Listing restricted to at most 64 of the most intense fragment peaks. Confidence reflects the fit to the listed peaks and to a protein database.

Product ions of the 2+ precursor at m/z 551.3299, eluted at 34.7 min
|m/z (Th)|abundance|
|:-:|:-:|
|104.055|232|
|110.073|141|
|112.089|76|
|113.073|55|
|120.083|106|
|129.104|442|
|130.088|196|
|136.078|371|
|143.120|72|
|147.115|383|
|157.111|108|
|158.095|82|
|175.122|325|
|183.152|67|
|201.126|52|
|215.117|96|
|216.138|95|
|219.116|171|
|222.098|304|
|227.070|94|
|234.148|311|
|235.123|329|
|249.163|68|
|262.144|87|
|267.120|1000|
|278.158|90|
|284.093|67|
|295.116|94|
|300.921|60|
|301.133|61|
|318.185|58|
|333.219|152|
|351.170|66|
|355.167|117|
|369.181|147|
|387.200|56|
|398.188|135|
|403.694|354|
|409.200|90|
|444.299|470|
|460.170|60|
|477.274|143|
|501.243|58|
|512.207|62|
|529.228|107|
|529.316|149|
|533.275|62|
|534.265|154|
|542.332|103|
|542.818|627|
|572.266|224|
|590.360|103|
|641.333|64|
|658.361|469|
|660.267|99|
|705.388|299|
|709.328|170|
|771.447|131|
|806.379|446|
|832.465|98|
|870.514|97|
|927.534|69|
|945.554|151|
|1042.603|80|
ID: RITTADIVGR
Match confidence: 99%
Mods: none | Error: +13.6 ppm | Cleavages seen: 6 of 9 | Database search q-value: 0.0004 | Measured neutral mass: 1100.645 Da | Residues whose order the peaks leave open: T3-D6
Peaks accounted for:
- 112.09: immonium R-NH3
- 157.11: y(1)-H2O
- 158.10: y(1)-NH3
- 175.12: y(1)
- 215.12: y(2)-NH3
- 444.30: y(4)
- 542.82: precursor-NH3^2
- 641.33: b(6)-NH3
- 658.36: b(6)
- 771.45: b(7)
- 832.47: y(8)
- 870.51: b(8)
- 927.53: b(9)
- 945.55: y(9)

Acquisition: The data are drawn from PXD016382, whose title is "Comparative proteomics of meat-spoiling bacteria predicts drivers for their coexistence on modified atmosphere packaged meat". Sample details: material: bacterial cells; medium: meat simulation medium; time: exponential growth phase. Proteins were digested with trypsin. Setup: Q Exactive HF-X, HCD.